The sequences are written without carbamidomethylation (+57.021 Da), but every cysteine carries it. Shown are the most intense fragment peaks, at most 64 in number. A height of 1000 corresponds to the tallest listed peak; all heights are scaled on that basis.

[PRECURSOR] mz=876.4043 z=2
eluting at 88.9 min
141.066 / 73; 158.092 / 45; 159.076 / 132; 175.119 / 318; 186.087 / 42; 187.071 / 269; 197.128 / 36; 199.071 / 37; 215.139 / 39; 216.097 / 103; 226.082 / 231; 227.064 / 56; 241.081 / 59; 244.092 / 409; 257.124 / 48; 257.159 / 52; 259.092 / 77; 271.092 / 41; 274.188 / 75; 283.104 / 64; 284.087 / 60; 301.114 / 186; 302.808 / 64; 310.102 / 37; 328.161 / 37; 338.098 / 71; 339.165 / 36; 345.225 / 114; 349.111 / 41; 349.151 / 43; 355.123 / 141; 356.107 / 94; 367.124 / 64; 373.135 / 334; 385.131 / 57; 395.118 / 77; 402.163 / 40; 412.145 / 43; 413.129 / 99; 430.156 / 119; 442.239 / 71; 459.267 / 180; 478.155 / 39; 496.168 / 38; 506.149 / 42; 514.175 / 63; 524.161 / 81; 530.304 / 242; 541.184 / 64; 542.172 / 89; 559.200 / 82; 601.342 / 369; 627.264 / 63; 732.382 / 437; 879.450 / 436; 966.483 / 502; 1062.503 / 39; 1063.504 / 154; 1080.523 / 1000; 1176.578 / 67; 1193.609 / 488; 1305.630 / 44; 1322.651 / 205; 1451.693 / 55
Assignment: GENEEINSFMAANAVR
Estimated probability: 0.99
Runners-up: none found
Modified residues: none | Formula: C72H114N22O27S | Monoisotopic mass: 1750.7944 Da | Mass error: -0.2 ppm | Cleavages seen: 14 of 15 | Protein's organism: Proteus mirabilis
Identified fragments:
141.066 / 73 ?; 158.092 / 45 y1-NH3; 159.076 / 132 a2; 175.119 / 318 y1; 186.087 / 42 internal AN; 187.071 / 269 b2; 197.128 / 36 ?; 199.071 / 37 ?; 215.139 / 39 ?; 216.097 / 103 internal EN-CO; 226.082 / 231 internal EN-H2O; 227.064 / 56 ?; 241.081 / 59 internal EE-H2O; 244.092 / 409 internal EN; 257.124 / 48 internal AAN; 257.159 / 52 y2-NH3; 259.092 / 77 internal EE; 271.092 / 41 ?; 274.188 / 75 y2; 283.104 / 64 b3-H2O; 284.087 / 60 b3-NH3; 301.114 / 186 b3; 302.808 / 64 ?; 310.102 / 37 ?; 328.161 / 37 internal AANA; 338.098 / 71 ?; 339.165 / 36 ?; 345.225 / 114 y3; 349.111 / 41 ?; 349.151 / 43 internal NSF; 355.123 / 141 internal ENE-H2O; 356.107 / 94 ?; 367.124 / 64 ?; 373.135 / 334 internal ENE; 385.131 / 57 ?; 395.118 / 77 ?; 402.163 / 40 a4; 412.145 / 43 b4-H2O; 413.129 / 99 b4-NH3; 430.156 / 119 b4; 442.239 / 71 y4-NH3; 459.267 / 180 y4; 478.155 / 39 ?; 496.168 / 38 ?; 506.149 / 42 ?; 514.175 / 63 ?; 524.161 / 81 ?; 530.304 / 242 y5; 541.184 / 64 b5-H2O; 542.172 / 89 b5-NH3; 559.200 / 82 b5; 601.342 / 369 y6; 627.264 / 63 ?; 732.382 / 437 y7; 879.450 / 436 y8; 966.483 / 502 y9; 1062.503 / 39 ?; 1063.504 / 154 y10-NH3; 1080.523 / 1000 y10; 1176.578 / 67 y11-NH3; 1193.609 / 488 y11; 1305.630 / 44 y12-NH3; 1322.651 / 205 y12; 1451.693 / 55 y13

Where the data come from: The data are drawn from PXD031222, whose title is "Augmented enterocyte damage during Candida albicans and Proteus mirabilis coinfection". The study covers Candida albicans and Proteus mirabilis HI4320. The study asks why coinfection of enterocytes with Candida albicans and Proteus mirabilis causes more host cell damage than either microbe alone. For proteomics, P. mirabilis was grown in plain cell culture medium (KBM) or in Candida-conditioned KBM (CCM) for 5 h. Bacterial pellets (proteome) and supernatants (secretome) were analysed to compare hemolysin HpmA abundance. Conditions of this sample: strain: HI4320; medium: KBM cell culture medium; treatment: none (unconditioned medium); time: 5 h. Enzymatic digestion was performed using trypsin. Spectrometer: Q Exactive HF.